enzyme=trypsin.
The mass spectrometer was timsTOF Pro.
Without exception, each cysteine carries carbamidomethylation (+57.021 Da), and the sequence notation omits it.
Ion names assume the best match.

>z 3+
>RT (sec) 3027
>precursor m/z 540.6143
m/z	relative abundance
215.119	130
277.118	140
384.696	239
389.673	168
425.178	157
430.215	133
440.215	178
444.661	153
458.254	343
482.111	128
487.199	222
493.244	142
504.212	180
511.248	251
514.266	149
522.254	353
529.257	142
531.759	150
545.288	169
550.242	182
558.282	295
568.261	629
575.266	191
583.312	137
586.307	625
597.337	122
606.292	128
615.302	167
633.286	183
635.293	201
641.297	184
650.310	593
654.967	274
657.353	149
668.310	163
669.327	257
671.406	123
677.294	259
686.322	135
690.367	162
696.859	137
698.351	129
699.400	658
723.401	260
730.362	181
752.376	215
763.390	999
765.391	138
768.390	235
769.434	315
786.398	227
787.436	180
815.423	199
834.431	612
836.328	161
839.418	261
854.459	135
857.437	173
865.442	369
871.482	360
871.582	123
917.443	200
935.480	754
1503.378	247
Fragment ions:
522.254: y4
650.310: y5 +Q
763.390: y6 +L
834.431: y7 +A
935.480: y8 +T
696.859: y13(2+)
529.257: b6
786.398: b9 +GVT
857.437: b10 +A
458.254: y4-CH4SO
633.286: y5-NH3
699.400: y6-CH4SO
871.482: y8-CH4SO
752.376: y15-NH3(2+)
440.215: b5-H2O
511.248: b6-H2O
568.261: b7-H2O
768.390: b9-H2O
839.418: b10-H2O
Suggested sequence: VAGTEAGVTALQM(+15.99)DIK
How sure: 0.90
Molecular formula: C68H118N18O25S | Theoretical neutral mass: 1618.8236 Da | Backbone bonds with an ion: 7 of 15 | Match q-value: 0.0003 | Measured neutral mass: 1618.821 Da